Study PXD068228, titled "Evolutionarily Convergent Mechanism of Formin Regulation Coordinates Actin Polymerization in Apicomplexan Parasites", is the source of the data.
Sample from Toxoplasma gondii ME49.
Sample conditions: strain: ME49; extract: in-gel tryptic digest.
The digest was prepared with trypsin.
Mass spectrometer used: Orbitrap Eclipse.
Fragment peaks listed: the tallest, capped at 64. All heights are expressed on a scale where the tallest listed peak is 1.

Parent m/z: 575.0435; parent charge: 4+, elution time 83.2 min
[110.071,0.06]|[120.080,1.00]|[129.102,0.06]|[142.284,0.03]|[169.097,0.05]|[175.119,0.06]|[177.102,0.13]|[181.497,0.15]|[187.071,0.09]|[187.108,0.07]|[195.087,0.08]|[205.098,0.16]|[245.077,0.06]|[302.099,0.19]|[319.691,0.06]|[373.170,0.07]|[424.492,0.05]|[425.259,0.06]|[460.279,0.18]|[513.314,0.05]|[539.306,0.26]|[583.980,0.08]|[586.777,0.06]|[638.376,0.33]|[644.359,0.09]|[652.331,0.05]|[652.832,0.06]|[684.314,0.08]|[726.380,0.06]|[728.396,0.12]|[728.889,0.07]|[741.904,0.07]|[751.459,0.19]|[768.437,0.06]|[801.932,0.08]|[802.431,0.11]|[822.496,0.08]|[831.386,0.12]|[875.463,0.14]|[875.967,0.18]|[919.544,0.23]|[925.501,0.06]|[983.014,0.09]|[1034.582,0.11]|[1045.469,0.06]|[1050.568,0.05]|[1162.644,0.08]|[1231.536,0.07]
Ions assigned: 110.07 immonium H | 120.08 immonium F | 169.10 internal-PA | 175.12 y1 | 177.10 a2 | 187.07 internal-GE | 195.09 internal-GH | 205.10 b2 | 245.08 internal-ED | 302.10 internal-GED | 319.69 y5++ | 425.26 y3 | 460.28 y8++ | 539.31 y4 | 583.98 y15+++ | 638.38 y5 | 728.40 y13++ | 751.46 y6 | 801.93 y14++ | 802.43 y14++ iso1 | 822.50 y7 | 875.46 y15++ | 875.97 y15++ iso1 | 919.54 y8 | 1034.58 y9 | 1162.64 y10
What it could be:
- FGEDVFFGHVQDPALVNHLR (confident)
Modified residues: none
Monoisotopic mass: 2296.1389 Da
Error: +2.6 ppm
Bonds covered: 13 of 19
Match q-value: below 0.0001
Organism: Toxoplasma gondii
Residues the ladder does not order: F1-G2, E3-V5, G8-V10, H18-L19